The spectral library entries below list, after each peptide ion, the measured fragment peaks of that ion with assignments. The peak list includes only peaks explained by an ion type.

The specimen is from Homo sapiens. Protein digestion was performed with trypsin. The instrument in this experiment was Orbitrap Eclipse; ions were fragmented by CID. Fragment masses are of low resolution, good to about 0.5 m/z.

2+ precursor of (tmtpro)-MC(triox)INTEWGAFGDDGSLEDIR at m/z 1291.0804
436.25	28	b1
587.26	26	b2
588.26	7	b2 isotope
672.33	22	a3
700.33	100	b3
701.29	30	b3 isotope
789.39	15	y7
814.35	9	b4
904.34	11	y8
905.41	7	y8 isotope
915.39	14	b5
1019.33	9	y9
1026.40	20	b6-H2O
1044.34	11	b6
1045.47	7	b6 isotope
1076.45	49	y10
1077.39	36	y10 isotope
1212.43	8	b7-H2O
1213.44	11	b7-NH3
1223.45	40	y11
1224.44	32	y11 isotope
1230.44	21	b7
1231.46	15	b7 isotope
1351.52	50	y13
1352.53	49	y13 isotope
1358.52	12	b9
1359.53	11	b9 isotope
1505.65	18	b10
1506.59	14	b10 isotope
1537.55	38	y14
1666.61	13	y15
1767.58	9	y16
1881.65	44	y17
Confidence in the match: 90%

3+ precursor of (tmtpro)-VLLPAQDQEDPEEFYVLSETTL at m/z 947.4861
404.25	10	b1
517.44	17	b2
550.30	13	y5
630.44	100	b3
631.41	28	b3 isotope
649.96	70	b9^2
663.38	14	y6
762.42	14	y7
798.51	18	b5
885.23	11	b13^2
925.56	20	y8
958.69	20	b14^2
1040.23	40	b15^2
1072.43	13	y9
1073.38	11	y9 isotope
1089.81	65	b16^2
1146.24	61	b17^2
1305.04	37	b20^2
1413.71	23	b10
1414.74	10	b10 isotope
1427.61	11	y12
1542.68	11	y13
Confidence in the match: 99%